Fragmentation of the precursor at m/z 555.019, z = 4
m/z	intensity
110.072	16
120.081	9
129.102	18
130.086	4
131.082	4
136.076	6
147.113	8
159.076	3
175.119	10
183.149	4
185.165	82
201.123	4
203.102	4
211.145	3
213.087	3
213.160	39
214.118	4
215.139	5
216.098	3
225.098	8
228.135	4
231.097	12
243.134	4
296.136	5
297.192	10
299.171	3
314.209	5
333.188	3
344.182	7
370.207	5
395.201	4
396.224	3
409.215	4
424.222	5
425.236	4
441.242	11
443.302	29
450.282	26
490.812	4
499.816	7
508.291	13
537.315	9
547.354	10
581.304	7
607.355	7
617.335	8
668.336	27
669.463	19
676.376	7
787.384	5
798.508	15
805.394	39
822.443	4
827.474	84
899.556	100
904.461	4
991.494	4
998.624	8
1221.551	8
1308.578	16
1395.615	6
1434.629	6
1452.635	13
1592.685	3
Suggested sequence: VLSHAVSAGSSDDSVHSTFASR (confidence 99%)
PTMs: none
Elemental formula: C92H145N29O35
Matched intensity: 44%
Backbone bonds with an ion: 14 of 21
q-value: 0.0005
From protein: Glutamate decarboxylase (LOC100831298, I1GNX4)
Position in protein: 2-23
Residues the ladder does not order: V1-L2, S3-A5, S7-A8, T18-F19, A20-S21
Annotated peaks: 175.119: y1, 333.188: y3, 581.304: y5, 668.336: y6, 805.394: y7, 904.461: y8, 991.494: y9, 1221.551: y11, 1308.578: y12, 1395.615: y13, 1452.635: y14, 213.160: b2, 508.291: b5, 607.355: b6, 822.443: b9, 787.384: y7-H2O, 1434.629: y14-H2O, 1592.685: y16-H2O, 676.376: b7-H2O, 185.165: a2, 131.082: internal SA-CO, 159.076: internal SA, 201.123: internal LS, 216.098: internal SAG, 225.098: internal SH, 296.136: internal SHA, 395.201: internal SHAV, 110.072: Imm-H, 120.081: Imm-F

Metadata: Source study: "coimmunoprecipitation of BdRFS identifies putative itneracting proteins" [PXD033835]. Material from Brachypodium distachyon was analysed. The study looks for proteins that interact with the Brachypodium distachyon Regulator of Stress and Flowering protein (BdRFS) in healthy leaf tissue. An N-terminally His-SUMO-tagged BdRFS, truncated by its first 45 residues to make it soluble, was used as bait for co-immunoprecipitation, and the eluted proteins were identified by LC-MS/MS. Experimental condition: material: leaf; health: healthy; extract: co-immunoprecipitation eluate, in-gel trypsin digest. Proteins were proteolysed with trypsin. Note that the instrument was Q Exactive HF. Note that fragments of known charge are reported as if singly charged.